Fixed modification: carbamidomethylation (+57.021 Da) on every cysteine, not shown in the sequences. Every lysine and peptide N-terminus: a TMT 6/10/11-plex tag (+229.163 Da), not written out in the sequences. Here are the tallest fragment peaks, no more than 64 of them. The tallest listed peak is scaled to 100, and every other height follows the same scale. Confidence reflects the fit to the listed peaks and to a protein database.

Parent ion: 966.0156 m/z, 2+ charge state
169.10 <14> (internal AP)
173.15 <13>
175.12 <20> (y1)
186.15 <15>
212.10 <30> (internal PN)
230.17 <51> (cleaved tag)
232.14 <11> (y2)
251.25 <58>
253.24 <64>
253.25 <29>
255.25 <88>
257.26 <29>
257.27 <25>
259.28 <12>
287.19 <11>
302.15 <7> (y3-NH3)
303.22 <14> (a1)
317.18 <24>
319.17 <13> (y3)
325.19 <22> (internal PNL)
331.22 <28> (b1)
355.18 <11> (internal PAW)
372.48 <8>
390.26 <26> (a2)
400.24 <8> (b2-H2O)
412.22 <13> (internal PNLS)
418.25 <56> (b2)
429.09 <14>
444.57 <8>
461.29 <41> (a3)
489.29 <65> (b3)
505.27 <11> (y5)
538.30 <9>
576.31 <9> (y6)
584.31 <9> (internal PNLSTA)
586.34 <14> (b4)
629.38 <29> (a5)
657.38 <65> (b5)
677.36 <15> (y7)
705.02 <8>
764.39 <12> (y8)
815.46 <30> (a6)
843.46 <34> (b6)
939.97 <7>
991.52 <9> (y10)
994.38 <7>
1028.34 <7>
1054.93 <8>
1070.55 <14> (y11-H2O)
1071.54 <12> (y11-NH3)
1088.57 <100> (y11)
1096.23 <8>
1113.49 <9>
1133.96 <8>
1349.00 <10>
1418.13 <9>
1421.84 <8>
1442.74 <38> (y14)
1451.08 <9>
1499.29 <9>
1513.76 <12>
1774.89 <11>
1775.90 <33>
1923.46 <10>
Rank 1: TSAPAWPNLSTASVSGR
Chance of being right: 99%
Close rivals: none
Calculated mass: 1930.0111 Da; Matched intensity: 59%; Cleavages seen: 14 of 16; Protein's organism: Cyprinodon variegatus; Precursor neutral mass: 1930.017 Da; Order taken from the database: N8-L9, S13-V14

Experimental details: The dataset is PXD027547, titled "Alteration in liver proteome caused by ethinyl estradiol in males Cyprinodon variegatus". Taxon: Cyprinodon variegatus. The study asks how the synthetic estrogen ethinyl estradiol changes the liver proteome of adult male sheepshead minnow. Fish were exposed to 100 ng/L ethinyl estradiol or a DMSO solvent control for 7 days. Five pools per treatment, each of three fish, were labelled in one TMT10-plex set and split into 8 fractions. Sample details: run type: fraction series; material: liver; sex: male; TMT mix: 5 ethinyl estradiol 100 ng/L pools and 5 solvent control (DMSO) pools; time: 7 days exposure. Peptides were generated by digestion with trypsin. Spectra from LTQ Orbitrap Elite.